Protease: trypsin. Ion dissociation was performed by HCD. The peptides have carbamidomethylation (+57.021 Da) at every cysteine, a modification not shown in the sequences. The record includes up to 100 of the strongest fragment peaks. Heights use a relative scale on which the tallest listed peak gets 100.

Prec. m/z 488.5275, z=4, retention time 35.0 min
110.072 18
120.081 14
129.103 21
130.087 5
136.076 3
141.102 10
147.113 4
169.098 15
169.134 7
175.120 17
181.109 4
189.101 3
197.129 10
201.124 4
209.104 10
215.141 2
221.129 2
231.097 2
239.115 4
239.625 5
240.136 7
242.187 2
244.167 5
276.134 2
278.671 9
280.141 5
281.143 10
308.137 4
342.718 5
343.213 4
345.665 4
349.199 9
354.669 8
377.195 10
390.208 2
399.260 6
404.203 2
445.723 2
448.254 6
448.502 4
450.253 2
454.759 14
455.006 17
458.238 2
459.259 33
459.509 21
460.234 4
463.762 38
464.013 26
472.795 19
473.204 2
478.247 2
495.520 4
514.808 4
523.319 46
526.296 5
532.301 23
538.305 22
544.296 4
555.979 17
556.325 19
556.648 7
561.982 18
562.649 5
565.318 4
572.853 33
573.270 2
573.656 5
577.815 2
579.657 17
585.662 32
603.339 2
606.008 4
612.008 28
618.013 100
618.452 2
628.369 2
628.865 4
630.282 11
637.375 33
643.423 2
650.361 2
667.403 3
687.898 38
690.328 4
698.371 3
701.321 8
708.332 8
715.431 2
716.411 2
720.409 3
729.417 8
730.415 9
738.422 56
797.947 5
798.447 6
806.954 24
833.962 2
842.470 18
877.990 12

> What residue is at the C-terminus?
R, arginine.

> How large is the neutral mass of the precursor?
1950.081 Da, calculated as (m/z − 1.00728) × 4.

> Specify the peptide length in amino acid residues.
Residues: 17.

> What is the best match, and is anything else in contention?
VPAAHTTEVTFLKPQRR
Match confidence: 99%
Alternatives: none

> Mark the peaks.
ion	m/z
y16^3	618.013
y12^2	738.422
y8^2	523.319
y16^4	463.762
y11^2	687.898
y10^2	637.375
y9^2	572.853
y15^3	585.662
y16^4 isotope	464.013
y13^2	806.954
y13^3	538.305
y7^2	472.795
H immonium	110.072
y14^2	842.470
y14^3	561.982
y1	175.120
internal-PA	169.098
F immonium	120.081
y15^2	877.990
internal-PAAH	377.195
internal-PA-CO	141.102
internal-AH	209.104
b2	197.129
y4^2	278.671
y12-H2O^2	729.417
a2	169.134
internal-PAA	240.136
y6^2	399.260
y13-H2O^2 isotope	798.447
y13-H2O^2	797.947
y5^2	342.718
internal-AAH	280.141
internal-HT	239.115
y10-NH3^2	628.865
internal-AH-CO	181.109
y8-NH3^2	514.808
internal-VT	201.124
y5-NH3	667.403
y10-H2O^2	628.369
internal-LK	242.187
internal-TE	231.097
y14-NH3^2	833.962
b8^2	404.203